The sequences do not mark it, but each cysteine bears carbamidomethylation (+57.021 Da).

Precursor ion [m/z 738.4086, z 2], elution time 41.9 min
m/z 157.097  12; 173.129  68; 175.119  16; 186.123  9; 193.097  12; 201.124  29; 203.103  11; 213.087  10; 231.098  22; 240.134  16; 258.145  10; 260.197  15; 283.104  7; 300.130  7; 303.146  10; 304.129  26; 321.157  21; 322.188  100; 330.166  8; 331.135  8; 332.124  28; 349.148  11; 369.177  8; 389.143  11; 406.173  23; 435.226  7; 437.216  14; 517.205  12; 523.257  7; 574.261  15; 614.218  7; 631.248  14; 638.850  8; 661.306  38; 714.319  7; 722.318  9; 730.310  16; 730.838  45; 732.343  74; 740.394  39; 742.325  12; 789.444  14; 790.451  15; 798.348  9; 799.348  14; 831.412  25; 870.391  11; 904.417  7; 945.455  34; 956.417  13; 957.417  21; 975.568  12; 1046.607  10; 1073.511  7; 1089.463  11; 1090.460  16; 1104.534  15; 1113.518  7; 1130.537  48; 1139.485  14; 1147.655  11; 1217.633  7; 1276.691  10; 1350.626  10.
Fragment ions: nothing assigned
What it could be: none found
Observed mass: 1474.803 Da

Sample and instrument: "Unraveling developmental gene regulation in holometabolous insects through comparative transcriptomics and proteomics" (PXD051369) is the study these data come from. Species: Bombyx mori. Conditions of this sample: material: whole animal; time: egg, freshly laid (white); stage: egg. Digested with trypsin. Fragmentation by HCD; spectra measured on Orbitrap Exploris 480.